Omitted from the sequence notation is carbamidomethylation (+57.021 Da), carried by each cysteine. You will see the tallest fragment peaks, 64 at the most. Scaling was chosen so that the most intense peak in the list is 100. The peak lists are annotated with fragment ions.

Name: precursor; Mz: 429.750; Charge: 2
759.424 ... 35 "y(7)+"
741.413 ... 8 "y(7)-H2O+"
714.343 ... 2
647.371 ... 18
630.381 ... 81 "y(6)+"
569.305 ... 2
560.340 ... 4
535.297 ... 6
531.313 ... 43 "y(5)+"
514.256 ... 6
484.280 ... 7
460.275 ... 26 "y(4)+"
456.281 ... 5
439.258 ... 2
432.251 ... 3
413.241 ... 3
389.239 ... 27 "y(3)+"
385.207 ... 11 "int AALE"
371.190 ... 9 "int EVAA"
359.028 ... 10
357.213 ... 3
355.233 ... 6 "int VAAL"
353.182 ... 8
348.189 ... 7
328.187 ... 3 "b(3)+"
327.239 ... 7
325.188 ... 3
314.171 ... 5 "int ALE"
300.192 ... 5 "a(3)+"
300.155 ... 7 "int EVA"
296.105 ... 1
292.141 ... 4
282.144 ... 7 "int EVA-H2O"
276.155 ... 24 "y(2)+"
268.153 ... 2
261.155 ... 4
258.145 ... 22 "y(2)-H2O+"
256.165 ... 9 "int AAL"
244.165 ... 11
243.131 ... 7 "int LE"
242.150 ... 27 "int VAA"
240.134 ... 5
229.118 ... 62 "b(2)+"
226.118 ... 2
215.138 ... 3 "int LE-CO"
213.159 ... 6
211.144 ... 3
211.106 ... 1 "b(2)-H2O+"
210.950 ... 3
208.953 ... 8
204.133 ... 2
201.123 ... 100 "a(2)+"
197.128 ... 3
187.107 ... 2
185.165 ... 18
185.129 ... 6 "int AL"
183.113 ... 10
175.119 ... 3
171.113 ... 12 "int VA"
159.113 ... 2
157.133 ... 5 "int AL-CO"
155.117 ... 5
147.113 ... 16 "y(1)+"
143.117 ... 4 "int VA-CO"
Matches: {"VEVAALEK": "very high, 99%"}
Molecular formula: C38H67N9O13
Share of listed intensity explained: 75%
Cleavages seen: 7 of 7
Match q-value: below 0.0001

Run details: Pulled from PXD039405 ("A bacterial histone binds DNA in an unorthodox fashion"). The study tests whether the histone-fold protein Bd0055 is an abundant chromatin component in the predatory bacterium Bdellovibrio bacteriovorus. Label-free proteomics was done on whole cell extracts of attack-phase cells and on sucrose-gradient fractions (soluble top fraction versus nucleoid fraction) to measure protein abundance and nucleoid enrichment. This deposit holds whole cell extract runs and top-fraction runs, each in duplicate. Sample details: organism: Bdellovibrio bacteriovorus; material: cells; extract: whole cell extract; method: Q Exactive, HCD, 120 min gradient. Digestion protease: trypsin. The data were collected using HCD fragmentation.